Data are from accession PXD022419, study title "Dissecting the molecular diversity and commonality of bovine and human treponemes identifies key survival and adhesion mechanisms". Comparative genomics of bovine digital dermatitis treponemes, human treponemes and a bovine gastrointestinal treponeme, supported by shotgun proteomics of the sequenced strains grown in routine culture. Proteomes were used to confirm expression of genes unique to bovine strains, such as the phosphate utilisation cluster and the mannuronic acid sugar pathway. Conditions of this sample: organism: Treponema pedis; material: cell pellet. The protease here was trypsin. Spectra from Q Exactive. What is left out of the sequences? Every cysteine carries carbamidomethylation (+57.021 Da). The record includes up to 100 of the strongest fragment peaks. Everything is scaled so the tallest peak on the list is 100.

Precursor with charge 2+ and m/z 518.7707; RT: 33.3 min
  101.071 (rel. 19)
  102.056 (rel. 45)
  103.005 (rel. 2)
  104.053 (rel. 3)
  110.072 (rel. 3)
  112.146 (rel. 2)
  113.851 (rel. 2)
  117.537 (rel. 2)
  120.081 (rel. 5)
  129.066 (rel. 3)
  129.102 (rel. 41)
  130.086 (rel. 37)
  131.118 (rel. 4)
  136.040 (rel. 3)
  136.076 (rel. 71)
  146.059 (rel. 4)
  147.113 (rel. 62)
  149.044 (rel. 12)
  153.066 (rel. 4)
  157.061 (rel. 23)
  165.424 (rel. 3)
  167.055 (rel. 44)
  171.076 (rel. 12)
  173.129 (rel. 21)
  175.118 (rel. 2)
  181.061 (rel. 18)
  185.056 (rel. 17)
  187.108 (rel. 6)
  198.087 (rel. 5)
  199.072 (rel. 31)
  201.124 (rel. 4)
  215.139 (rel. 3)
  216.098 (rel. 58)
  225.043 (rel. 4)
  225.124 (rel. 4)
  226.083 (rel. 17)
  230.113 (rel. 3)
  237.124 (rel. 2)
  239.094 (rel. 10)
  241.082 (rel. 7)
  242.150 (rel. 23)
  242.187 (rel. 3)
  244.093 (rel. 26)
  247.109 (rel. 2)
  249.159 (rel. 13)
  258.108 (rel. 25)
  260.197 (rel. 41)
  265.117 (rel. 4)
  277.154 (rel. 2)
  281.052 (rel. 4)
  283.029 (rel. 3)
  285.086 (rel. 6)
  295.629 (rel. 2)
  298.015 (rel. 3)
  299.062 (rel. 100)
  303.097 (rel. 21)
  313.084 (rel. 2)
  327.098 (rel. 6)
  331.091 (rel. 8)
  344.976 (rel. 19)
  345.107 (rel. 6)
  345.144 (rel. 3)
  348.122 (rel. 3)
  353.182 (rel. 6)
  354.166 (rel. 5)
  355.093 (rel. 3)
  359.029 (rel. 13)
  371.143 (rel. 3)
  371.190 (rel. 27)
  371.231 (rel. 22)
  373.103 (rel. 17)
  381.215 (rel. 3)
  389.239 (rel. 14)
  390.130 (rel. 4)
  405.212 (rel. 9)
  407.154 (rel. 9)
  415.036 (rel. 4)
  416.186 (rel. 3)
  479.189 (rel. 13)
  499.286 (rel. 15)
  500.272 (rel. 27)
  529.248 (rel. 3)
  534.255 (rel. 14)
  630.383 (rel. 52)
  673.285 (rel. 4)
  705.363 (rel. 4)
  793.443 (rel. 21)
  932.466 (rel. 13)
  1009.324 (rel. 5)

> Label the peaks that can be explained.
- y1 +K, 147.113
- y2 +I, 260.197
- y3 +E, 389.239
- y5 +LQ, 630.383
- y6 +Y, 793.443
- b2 +NE, 244.093
- b3 +Y, 407.154
- y1-H2O, 129.102
- y1-NH3, 130.086
- y2-H2O, 242.187
- y3-H2O, 371.231
- y4-H2O, 499.286
- y4-NH3, 500.272
- b2-H2O, 226.083
- b3-NH3, 390.130
- a2, 216.098
- LQE-H2O internal, 353.182
- LQE internal, 371.190
- YLQ internal, 405.212
- EYLQ internal, 534.255
- imm(Q), 101.071
- imm(E), 102.056
- imm(Y), 136.076

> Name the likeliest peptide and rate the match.
NEYLQEIK
P(correct): 98%